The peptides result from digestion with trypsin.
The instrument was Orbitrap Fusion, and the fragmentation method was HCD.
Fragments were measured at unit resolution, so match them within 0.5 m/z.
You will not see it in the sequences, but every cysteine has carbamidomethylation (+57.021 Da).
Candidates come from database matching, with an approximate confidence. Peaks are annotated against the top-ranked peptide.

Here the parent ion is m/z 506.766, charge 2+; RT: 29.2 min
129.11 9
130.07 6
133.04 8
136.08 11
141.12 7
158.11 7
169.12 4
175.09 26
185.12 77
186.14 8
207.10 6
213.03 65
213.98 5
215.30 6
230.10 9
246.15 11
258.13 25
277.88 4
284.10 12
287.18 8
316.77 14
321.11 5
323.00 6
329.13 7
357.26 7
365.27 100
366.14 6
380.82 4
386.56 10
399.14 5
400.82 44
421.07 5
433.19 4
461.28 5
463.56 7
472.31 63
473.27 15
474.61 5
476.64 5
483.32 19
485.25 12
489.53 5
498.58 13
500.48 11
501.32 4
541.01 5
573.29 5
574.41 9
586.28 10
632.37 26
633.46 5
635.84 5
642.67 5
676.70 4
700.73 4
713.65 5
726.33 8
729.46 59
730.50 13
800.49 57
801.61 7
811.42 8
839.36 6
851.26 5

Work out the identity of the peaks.
* 365.27 = y6²⁺
* 185.12 = a2
* 213.03 = b2
* 472.31 = y4
* 729.46 = y6
* 800.49 = y7
* 400.82 = y7²⁺
* 175.09 = y1
* 632.37 = y5
* 473.27 = y4 iso1
* 316.77 = y5²⁺
* 730.50 = y6 iso1
* 284.10 = b3
* 287.18 = y2-NH3
* 801.61 = y7 iso1
* 158.11 = y1-NH3
* 357.26 = y3-H2O
* 633.46 = y5 iso1

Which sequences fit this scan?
{"LVAPCPAER": "99%"}

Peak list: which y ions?
y1, y4, y5, y6 and y7.